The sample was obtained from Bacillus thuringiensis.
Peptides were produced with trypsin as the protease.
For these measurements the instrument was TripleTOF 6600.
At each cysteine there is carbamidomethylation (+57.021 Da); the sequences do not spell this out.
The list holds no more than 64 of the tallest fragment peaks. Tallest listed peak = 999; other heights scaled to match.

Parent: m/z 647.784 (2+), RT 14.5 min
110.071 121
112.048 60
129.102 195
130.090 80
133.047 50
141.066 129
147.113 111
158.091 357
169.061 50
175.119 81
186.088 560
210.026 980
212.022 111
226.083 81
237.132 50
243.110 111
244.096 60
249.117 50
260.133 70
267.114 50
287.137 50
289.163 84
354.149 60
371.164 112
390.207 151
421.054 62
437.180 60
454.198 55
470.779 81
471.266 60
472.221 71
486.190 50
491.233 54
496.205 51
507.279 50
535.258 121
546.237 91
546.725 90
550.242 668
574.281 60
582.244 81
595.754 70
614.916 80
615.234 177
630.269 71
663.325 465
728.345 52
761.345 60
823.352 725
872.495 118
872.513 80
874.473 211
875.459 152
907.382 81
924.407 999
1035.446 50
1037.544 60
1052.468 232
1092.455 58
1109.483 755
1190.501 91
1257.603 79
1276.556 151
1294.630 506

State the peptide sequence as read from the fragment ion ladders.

The precursor m/z of 647.784 at charge 2+ translates to a neutral mass of 1293.553 Da.

The y series goes from the C-terminus, and its starting value is water plus a proton (19.018):
y1 175.119: +156.101 = R
y2 289.163: +114.044 = N
y3 390.207: +101.044 = T
y4 550.242: +160.035 = C(+57.02)
y5 663.325: +113.083 = L/I
y6 823.352: +160.027 = C(+57.02)
y7 924.407: +101.055 = T
y8 1052.468: +128.061 = Q
y9 1109.483: +57.015 = G
Intact peptide (MH+) less the final y ion: 185.08 = a gap that could be A + N, or G + Q

b series (read from the N-terminus; start 1.007, a proton):
b2 186.088: +185.081 = a gap that could be A + N, or G + Q
b3 243.110: +57.022 = G
b4 371.164: +128.054 = Q
b5 472.221: +101.057 = T

The steps fix <185.081>GQTCLCTNR, where a mass stands for residues that they leave open. L is written for L/I.

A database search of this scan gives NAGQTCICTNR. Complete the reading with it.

NA weighs 185.080, for the gap of 185.081.
The peptide's calculated mass is 1293.555 Da.

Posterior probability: 0.99
Peak labels:
a2: 158.09
b2-NH3: 169.06
y1: 175.12
b2: 186.09
b3-NH3: 226.08
b3: 243.11
GQT internal: 287.14
y2: 289.16
b4: 371.16
y3: 390.21
b5: 472.22
y9-H2O^2+: 546.24
y9-NH3^2+: 546.73
y4: 550.24
y10-NH3^2+: 582.24
y5: 663.33
y6: 823.35
y7-NH3: 907.38
y7: 924.41
y8-NH3: 1035.45
y8: 1052.47
y9-NH3: 1092.46
y9: 1109.48